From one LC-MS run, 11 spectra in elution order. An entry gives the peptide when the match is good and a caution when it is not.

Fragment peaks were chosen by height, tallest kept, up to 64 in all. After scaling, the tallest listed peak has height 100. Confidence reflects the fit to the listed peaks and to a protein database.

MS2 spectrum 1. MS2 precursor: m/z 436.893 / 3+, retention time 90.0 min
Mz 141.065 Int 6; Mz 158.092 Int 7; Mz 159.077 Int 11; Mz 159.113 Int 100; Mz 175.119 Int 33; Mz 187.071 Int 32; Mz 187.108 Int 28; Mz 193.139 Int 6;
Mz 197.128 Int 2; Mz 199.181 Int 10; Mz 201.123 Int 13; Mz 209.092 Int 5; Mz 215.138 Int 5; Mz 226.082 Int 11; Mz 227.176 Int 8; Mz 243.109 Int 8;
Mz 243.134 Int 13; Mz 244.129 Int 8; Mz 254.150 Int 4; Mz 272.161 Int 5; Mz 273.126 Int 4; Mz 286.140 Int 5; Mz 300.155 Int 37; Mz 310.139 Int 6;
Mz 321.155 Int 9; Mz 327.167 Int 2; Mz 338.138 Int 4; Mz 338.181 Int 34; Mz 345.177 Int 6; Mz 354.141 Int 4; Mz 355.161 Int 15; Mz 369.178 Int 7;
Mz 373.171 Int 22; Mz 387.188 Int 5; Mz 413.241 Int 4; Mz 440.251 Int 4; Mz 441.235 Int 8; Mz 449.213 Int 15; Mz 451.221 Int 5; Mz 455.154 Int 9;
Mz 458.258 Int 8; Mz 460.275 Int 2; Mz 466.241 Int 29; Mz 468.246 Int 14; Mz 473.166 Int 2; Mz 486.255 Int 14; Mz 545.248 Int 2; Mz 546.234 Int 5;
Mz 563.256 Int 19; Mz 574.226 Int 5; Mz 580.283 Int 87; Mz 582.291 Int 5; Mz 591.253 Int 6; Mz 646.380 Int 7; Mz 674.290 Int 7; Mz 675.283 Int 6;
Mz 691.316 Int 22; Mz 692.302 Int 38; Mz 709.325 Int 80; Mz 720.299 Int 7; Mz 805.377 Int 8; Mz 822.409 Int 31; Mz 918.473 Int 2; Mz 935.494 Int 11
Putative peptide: SVGELLENQYR selected as M+1
Confidence: very high, 99%
Modified residues: none
Elemental formula: C56H90N16O20
Share of listed intensity explained: 81%
Protein's organism: Bdellovibrio bacteriovorus
Order not fixed by the main ion series: S1-V2
Ion assignments: 175.119 y(1) | 338.181 y(2) | 466.241 y(3) | 580.283 y(4) | 709.325 y(5) | 822.409 y(6) | 935.494 y(7) | 468.246 y(7)(2+) | 187.108 b(2) | 244.129 b(3) | 373.171 b(4) | 486.255 b(5) | 158.092 y(1)-17 | 321.155 y(2)-17 | 449.213 y(3)-17 | 563.256 y(4)-17 | 691.316 y(5)-18 | 692.302 y(5)-17 | 805.377 y(6)-17 | 918.473 y(7)-17 | 159.113 a(2) | 345.177 a(4) | 458.258 a(5) | 159.077 internal GE-28 | 187.071 internal GE | 199.181 internal LL-28 | 215.138 internal EL-28 | 227.176 internal LL | 243.109 internal NQ | 243.134 internal EL | 286.140 internal VGE | 300.155 internal GEL | 413.241 internal GELL

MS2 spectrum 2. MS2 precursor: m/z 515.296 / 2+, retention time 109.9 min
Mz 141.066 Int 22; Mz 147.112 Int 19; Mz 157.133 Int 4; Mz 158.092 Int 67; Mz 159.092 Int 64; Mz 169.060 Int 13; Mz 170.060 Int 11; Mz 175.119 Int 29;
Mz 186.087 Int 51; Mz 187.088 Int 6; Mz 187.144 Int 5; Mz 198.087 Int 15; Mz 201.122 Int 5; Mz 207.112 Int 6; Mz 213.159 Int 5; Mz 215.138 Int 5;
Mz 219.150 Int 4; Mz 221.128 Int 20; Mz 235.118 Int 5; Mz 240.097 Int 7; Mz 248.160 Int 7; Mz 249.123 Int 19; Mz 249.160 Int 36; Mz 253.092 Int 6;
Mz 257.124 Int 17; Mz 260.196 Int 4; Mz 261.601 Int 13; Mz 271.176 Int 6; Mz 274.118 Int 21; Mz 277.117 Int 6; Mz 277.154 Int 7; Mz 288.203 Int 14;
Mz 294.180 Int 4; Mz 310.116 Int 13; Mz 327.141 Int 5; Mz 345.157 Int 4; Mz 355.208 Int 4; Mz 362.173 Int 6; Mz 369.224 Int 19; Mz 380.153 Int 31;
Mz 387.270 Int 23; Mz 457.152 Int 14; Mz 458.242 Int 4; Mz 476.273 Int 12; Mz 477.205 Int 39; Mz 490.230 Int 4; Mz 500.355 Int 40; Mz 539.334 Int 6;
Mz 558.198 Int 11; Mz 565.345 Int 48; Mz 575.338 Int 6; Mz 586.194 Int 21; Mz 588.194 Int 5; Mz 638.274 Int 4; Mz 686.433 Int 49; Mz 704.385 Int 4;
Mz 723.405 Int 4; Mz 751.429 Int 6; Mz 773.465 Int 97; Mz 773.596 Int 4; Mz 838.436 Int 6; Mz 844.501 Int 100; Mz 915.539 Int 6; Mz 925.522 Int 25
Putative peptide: NAASWLVLR
Confidence: very high, 99%
Modified residues: none
Elemental formula: C47H76N14O12
Share of listed intensity explained: 54%
Order not fixed by the main ion series: none
Ion assignments: 175.119 y(1) | 288.203 y(2) | 387.270 y(3) | 500.355 y(4) | 686.433 y(5) | 773.465 y(6) | 844.501 y(7) | 915.539 y(8) | 186.087 b(2) | 257.124 b(3) | 271.176 y(2)-17 | 169.060 b(2)-17 | 240.097 b(3)-17 | 838.436 b(8)-17 | 158.092 a(2) | 213.159 internal LV | 274.118 internal SW | 345.157 internal ASW | 458.242 internal ASWL | 159.092 immonium W

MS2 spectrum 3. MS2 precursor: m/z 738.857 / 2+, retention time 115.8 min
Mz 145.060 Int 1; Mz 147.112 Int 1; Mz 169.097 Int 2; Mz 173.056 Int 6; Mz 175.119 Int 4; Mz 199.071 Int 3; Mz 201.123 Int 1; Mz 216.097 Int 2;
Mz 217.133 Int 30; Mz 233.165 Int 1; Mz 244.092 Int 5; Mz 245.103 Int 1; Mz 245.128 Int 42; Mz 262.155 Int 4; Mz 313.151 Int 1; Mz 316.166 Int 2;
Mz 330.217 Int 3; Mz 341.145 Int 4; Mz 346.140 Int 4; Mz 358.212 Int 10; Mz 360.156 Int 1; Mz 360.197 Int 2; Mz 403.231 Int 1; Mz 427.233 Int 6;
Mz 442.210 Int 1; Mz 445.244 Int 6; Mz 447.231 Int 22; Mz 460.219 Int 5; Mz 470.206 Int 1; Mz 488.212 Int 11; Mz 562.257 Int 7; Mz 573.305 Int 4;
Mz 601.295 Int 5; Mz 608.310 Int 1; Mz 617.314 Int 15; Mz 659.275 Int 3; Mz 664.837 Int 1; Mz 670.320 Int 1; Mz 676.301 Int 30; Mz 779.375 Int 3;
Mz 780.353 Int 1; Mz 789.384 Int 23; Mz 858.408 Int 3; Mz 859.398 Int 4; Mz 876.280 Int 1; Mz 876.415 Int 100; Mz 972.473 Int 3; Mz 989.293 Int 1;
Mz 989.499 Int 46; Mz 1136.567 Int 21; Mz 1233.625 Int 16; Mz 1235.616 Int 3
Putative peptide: N(deam)GAPFISINDSGGAR
Confidence: very high, 99%
Modified residues: deamidation on N1
Elemental formula: C62H97N19O23
Share of listed intensity explained: 91%
Order not fixed by the main ion series: N1-G2, G12-A14
Ion assignments: 175.119 y(1) | 360.197 y(4) | 447.231 y(5) | 562.257 y(6) | 676.301 y(7) | 789.384 y(8) | 876.415 y(9) | 989.499 y(10) | 1136.567 y(11) | 1233.625 y(12) | 617.314 y(12)(2+) | 173.056 b(2) | 244.092 b(3) | 341.145 b(4) | 488.212 b(5) | 601.295 b(6) | 659.275 y(7)-17 | 858.408 y(9)-18 | 972.473 y(10)-17 | 608.310 y(12)-18(2+) | 470.206 b(5)-18 | 670.320 b(7)-18 | 145.060 a(2) | 216.097 a(3) | 313.151 a(4) | 460.219 a(5) | 573.305 a(6) | 169.097 internal AP | 201.123 internal IS | 217.133 internal PF-28 | 245.128 internal PF | 316.166 internal APF | 358.212 internal PFI | 445.244 internal PFIS

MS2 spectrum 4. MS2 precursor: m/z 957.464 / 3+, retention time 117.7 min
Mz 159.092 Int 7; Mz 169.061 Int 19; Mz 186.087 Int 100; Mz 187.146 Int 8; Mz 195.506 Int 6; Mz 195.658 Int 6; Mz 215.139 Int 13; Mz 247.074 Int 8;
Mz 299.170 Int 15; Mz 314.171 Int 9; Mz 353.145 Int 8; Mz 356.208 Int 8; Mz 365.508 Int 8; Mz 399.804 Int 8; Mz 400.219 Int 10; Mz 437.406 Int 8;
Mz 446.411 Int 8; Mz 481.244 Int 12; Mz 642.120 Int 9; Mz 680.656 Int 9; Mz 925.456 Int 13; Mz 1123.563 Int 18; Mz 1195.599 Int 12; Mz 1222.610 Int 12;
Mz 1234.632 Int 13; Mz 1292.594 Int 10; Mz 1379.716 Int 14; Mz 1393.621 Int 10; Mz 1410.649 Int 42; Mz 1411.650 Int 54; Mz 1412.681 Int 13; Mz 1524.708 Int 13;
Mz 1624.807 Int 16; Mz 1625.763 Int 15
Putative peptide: GQLTGGSVVVDMTTITNEDVK(cm)DAGYNK
Confidence: very low, 35%
Ion assignments: 481.244 y(4) | 1411.650 y(12) | 1524.708 y(13) | 1625.763 y(14) | 186.087 b(2) | 299.170 b(3) | 400.219 b(4) | 1292.594 y(11)-18 | 1393.621 y(12)-18 | 169.061 b(2)-17 | 187.146 internal LT-28 | 215.139 internal LT | 247.074 internal DM | 314.171 internal VVD

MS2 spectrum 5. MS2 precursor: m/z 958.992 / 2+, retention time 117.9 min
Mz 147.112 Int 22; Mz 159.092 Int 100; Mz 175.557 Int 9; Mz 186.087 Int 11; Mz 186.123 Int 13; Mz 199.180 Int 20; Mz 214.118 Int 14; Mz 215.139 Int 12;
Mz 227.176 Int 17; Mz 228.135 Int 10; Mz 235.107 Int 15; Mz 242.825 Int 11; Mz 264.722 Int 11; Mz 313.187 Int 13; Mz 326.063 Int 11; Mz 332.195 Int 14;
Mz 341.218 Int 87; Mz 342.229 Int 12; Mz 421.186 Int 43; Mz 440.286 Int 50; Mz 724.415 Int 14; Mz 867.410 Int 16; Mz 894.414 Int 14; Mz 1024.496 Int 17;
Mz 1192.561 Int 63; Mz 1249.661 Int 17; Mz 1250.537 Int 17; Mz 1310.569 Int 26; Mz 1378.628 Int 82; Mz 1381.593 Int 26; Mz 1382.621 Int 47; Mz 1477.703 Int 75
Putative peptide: IINVVGEPIDEMGPVNAK plus a sodium ion in place of a proton (+21.982 Da), site not determined
Confidence: low, 40%
Ion assignments: 147.112 y(1) | 332.195 y(3) | 867.410 y(8) | 1192.561 y(11) | 1378.628 y(13) | 1477.703 y(14) | 227.176 b(2) | 341.218 b(3) | 440.286 b(4) | 199.180 a(2) | 186.087 internal NA | 186.123 internal NV-28 | 214.118 internal NV | 228.135 internal IN | 313.187 internal NVV

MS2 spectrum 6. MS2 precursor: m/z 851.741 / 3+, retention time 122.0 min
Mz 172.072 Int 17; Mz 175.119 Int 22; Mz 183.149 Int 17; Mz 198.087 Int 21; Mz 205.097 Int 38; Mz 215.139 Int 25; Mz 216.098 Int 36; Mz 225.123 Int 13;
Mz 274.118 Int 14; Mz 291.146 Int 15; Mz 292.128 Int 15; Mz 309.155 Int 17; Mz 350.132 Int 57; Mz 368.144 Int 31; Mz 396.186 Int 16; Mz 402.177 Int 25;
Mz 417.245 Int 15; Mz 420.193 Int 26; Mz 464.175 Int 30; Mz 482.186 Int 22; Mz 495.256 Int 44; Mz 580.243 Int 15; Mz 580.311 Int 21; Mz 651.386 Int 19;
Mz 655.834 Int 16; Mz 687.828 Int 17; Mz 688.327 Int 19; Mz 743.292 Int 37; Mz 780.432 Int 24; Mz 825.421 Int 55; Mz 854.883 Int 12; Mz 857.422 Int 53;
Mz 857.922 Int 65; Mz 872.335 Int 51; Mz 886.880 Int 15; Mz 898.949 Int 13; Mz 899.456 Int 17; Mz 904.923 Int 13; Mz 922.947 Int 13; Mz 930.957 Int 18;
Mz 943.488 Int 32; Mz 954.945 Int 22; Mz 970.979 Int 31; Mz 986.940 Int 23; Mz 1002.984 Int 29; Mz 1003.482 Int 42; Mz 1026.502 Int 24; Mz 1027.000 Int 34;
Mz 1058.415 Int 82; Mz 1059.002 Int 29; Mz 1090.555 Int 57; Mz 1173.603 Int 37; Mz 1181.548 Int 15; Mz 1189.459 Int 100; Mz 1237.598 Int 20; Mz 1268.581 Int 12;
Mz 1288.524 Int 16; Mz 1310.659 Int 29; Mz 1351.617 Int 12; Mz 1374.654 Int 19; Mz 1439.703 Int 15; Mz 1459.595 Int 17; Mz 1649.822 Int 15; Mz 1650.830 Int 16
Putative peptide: FGSQQGSFPIEHM(ox)FYETYVLR selected as M+1
Confidence: high, 90%
Modified residues: oxidation on M13
Elemental formula: C118H166N28O34S
Share of listed intensity explained: 43%
Protein's organism: Bdellovibrio bacteriovorus
Order not fixed by the main ion series: F1-G2, G6-S7, P9-E11, T17-L20
Ion assignments: 175.119 y(1) | 651.386 y(5) | 780.432 y(6) | 943.488 y(7) | 1090.555 y(8) | 1237.598 y(9) | 1374.654 y(10) | 687.828 y(10)(2+) | 857.422 y(13)(2+) | 930.957 y(14)(2+) | 1002.984 y(16)(2+) | 205.097 b(2) | 292.128 b(3) | 420.193 b(4) | 886.880 b(15)(2+) | 1173.603 y(9)-64 | 1310.659 y(10)-64 | 655.834 y(10)-64(2+) | 1439.703 y(11)-64 | 825.421 y(13)-64(2+) | 970.979 y(16)-64(2+) | 274.118 b(3)-18 | 402.177 b(4)-18 | 688.327 y(10)(2+)+i | 857.922 y(13)(2+)+i | 1003.482 y(16)(2+)+i

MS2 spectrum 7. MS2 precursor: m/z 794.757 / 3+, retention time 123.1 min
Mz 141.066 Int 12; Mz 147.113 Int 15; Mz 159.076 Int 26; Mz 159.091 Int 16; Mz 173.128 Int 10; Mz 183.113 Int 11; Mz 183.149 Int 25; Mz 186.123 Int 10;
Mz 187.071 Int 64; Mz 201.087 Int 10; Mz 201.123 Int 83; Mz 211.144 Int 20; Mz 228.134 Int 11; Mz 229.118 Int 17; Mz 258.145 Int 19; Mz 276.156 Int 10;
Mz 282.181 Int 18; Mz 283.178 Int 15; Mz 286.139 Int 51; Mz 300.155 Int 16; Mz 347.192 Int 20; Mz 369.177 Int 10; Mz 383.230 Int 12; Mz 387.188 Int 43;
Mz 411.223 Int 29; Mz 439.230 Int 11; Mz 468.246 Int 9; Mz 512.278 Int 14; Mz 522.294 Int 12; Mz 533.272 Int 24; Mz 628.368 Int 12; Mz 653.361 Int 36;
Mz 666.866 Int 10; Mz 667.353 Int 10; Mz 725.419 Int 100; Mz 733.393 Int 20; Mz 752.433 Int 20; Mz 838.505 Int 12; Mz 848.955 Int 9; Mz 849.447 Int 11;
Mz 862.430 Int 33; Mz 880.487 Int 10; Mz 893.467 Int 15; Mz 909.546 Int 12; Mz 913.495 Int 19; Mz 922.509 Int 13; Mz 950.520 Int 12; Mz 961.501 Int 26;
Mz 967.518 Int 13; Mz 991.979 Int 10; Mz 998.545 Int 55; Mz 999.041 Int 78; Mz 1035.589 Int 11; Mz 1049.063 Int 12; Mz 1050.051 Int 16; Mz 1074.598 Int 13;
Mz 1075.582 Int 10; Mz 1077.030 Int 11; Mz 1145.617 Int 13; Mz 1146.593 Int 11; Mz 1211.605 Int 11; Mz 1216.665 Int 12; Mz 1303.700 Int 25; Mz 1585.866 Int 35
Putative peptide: GEVTPLAEPK(cam)SAALVESLWAEK
Confidence: moderate, 70%
Ion assignments: 147.113 y(1) | 276.156 y(2) | 347.192 y(3) | 533.272 y(4) | 733.393 y(6) | 862.430 y(7) | 961.501 y(8) | 1074.598 y(9) | 1145.617 y(10) | 1216.665 y(11) | 1303.700 y(12) | 1585.866 y(14) | 893.467 y(16)(2+) | 998.545 y(18)(2+) | 1049.063 y(19)(2+) | 187.071 b(2) | 286.139 b(3) | 387.188 b(4) | 848.955 y(15)-18(2+) | 849.447 y(15)-17(2+) | 369.177 b(4)-18 | 159.076 a(2) | 258.145 a(3) | 173.128 internal VT-28 | 183.113 internal VT-18 | 183.149 internal PL-28 | 201.087 internal AE | 201.123 internal VT | 211.144 internal PL | 229.118 internal EV | 282.181 internal PLA | 283.178 internal PK(cam) | 383.230 internal TPLA | 411.223 internal PLAE | 159.091 immonium W | 999.041 y(18)(2+)+i

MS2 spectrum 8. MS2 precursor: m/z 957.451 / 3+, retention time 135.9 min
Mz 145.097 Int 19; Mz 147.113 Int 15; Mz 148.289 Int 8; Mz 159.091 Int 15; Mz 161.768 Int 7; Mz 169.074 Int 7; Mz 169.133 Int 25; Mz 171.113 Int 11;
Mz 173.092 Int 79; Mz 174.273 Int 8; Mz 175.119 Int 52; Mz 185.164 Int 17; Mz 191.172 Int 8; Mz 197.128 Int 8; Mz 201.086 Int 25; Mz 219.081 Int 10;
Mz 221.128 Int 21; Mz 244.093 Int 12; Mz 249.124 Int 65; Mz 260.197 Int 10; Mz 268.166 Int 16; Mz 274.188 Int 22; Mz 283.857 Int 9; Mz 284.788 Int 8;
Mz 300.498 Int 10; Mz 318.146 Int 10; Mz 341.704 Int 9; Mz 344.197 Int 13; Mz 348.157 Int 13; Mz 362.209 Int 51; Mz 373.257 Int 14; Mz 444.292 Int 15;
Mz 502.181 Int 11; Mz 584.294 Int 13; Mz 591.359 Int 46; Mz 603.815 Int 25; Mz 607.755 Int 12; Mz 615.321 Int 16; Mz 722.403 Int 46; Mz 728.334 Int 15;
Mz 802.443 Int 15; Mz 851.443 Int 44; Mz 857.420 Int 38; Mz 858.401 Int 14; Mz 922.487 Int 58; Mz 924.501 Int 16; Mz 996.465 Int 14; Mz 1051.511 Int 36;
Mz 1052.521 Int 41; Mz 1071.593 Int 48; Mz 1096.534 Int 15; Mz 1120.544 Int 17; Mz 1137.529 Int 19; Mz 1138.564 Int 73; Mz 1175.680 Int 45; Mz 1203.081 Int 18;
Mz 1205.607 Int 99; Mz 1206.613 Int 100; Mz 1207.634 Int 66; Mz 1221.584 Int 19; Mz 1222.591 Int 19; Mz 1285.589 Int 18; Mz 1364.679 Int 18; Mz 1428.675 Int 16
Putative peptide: AEFPVAGAVNEEEVAAM(ox)SEAEMFAVVR selected as M+1
Confidence: high, 95%
Modified residues: oxidation on M17
Elemental formula: C124H193N31O43S2
Share of listed intensity explained: 39%
Protein's organism: Bdellovibrio bacteriovorus
Order not fixed by the main ion series: A1-E2, P4-A6, G7-A16
Ion assignments: 175.119 y(1) | 274.188 y(2) | 373.257 y(3) | 444.292 y(4) | 591.359 y(5) | 722.403 y(6) | 851.443 y(7) | 922.487 y(8) | 1051.511 y(9) | 1138.564 y(10) | 1285.589 y(11) | 201.086 b(2) | 348.157 b(3) | 615.321 b(6) | 1120.544 y(10)-18 | 173.092 a(2) | 268.166 internal PVA | 344.197 internal FPV | 502.181 internal NEEE | 1052.521 y(9)+i

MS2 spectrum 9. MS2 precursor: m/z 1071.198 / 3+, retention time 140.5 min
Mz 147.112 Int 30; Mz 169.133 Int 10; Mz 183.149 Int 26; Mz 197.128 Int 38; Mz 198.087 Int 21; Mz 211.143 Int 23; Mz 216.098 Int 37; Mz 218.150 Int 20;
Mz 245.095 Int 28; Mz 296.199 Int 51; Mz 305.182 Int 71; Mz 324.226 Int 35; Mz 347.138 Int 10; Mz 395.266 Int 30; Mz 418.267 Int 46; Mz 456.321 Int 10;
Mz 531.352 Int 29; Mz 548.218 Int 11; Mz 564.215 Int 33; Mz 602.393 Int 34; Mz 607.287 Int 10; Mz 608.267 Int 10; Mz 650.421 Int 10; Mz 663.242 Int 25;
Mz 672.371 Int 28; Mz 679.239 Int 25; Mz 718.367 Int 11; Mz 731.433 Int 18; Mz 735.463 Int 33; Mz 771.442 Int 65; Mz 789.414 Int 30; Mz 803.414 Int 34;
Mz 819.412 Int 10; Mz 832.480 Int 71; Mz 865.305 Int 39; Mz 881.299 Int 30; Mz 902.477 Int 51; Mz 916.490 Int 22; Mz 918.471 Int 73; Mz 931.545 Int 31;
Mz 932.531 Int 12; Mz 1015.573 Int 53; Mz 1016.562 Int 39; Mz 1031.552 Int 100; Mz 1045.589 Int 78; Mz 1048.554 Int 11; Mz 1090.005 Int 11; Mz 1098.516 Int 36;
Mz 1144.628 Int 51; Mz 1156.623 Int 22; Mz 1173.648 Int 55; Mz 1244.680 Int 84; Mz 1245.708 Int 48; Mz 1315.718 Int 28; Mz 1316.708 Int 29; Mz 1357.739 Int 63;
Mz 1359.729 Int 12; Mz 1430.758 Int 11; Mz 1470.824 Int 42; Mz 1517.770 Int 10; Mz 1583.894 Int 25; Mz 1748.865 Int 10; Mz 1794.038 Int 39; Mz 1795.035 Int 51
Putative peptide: VPVVFTGAMIPM(ox)GFDDSDAAQNVTEALLSAK selected as M+1
Confidence: high, 95%
Modified residues: oxidation on M12
Elemental formula: C141H224N34O47S2
Share of listed intensity explained: 52%
Protein's organism: Bdellovibrio bacteriovorus
Order not fixed by the main ion series: V1-P2, F5-A8, P11-D16
Ion assignments: 147.112 y(1) | 218.150 y(2) | 305.182 y(3) | 418.267 y(4) | 531.352 y(5) | 602.393 y(6) | 731.433 y(7) | 832.480 y(8) | 931.545 y(9) | 1045.589 y(10) | 1173.648 y(11) | 1244.680 y(12) | 1315.718 y(13) | 1430.758 y(14) | 1517.770 y(15) | 1098.516 y(21)(2+) | 197.128 b(2) | 296.199 b(3) | 395.266 b(4) | 771.442 b(8) | 902.477 b(9) | 1015.573 b(10) | 1156.623 y(11)-17 | 1090.005 y(21)-17(2+) | 169.133 a(2) | 183.149 internal IP-28 | 211.143 internal IP | 245.095 internal PM(ox) | 564.215 internal PM(ox)GFD | 679.239 internal PM(ox)GFDD

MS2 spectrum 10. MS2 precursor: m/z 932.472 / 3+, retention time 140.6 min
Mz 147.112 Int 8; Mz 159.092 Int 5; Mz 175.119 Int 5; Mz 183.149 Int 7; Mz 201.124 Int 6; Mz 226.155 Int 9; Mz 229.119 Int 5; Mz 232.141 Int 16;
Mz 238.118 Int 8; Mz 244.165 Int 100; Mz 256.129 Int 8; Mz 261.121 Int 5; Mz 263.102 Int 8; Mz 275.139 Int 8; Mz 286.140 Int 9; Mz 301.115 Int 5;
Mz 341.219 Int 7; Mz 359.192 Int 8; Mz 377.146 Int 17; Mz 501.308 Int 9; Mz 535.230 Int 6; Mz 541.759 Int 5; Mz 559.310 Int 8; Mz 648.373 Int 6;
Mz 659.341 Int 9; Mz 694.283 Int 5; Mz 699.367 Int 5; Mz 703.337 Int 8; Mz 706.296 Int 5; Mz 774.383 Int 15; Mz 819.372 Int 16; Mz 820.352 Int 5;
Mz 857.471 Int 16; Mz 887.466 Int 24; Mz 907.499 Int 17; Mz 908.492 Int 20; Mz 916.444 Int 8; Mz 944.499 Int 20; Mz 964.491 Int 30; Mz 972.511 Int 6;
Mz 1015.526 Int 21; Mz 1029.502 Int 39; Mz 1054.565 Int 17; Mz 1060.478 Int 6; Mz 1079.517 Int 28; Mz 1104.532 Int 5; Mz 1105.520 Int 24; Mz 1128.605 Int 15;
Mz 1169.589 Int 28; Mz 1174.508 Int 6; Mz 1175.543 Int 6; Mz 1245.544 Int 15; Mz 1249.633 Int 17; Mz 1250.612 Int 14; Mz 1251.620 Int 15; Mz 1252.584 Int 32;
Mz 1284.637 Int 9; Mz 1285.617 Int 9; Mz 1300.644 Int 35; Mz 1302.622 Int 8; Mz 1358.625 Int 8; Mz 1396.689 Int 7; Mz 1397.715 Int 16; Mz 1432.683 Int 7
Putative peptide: IGPYEVC(cam)PIPTGLFGLDGGAMFGTVPK selected as M+2
Confidence: high, 90%
Modified residues: carbamidomethylation on C7
Elemental formula: C129H197N29O36S2
Share of listed intensity explained: 38%
Protein's organism: Bdellovibrio bacteriovorus
Order not fixed by the main ion series: I1-V6, P8-I9, P10-G12, G15-L16, G18-M21, G23-V25
Ion assignments: 147.112 y(1) | 244.165 y(2) | 501.308 y(5) | 648.373 y(6) | 964.491 y(10) | 1079.517 y(11) | 1249.633 y(13) | 1396.689 y(14) | 659.341 b(6) | 819.372 b(7) | 1029.502 b(9) | 1284.637 b(12) | 1397.715 b(13) | 226.155 y(2)-18 | 238.118 internal PTG-18 | 256.129 internal PTG | 286.140 internal GLD | 301.115 internal DGGA
Likely co-fragmented peptide: AVGPYSQAIQIGDMLFC(cam)SGQISIDPK/3 at m/z 932.46, with 359.192 y(3) | 559.310 y(5) | 703.337 b(7) | 774.383 b(8) | 857.471 y(8) | 887.466 b(9) | 1015.526 b(10) | 1104.532 y(10) | 1128.605 b(11)

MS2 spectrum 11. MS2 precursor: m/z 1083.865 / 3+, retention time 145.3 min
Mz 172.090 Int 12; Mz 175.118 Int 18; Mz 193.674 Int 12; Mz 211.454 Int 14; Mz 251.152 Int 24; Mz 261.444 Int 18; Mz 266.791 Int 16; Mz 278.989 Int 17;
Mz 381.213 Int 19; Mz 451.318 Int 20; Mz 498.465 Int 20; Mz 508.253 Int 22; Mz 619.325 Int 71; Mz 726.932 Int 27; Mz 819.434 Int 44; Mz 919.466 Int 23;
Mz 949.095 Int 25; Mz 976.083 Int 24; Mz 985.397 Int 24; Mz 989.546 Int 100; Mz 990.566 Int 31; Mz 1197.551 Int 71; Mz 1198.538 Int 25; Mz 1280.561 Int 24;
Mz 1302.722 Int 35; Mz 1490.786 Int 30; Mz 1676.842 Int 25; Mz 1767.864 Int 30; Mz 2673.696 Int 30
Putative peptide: LHM(ox)DN(deam)GGQMLVTLAGAMSTAELGLSLAEMIR selected as M+2
Confidence: low, 50%
Ion assignments: 175.118 y(1) | 619.325 y(5) | 819.434 y(7) | 989.546 y(9) | 1302.722 y(12) | 1490.786 y(14) | 251.152 b(2)

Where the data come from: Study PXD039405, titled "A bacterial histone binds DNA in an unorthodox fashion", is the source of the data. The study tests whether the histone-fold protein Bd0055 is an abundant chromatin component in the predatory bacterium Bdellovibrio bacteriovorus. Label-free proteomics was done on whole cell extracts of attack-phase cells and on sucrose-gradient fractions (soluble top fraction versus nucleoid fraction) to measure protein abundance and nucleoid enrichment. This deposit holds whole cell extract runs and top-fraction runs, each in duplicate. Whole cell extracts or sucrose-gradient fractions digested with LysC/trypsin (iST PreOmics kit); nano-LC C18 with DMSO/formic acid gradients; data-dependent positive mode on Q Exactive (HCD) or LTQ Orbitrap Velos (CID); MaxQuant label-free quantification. Sample conditions: organism: Bdellovibrio bacteriovorus; material: cells; extract: whole cell extract; method: Q Exactive, HCD, 120 min gradient. The proteins were cleaved with trypsin. Fragmentation method: HCD.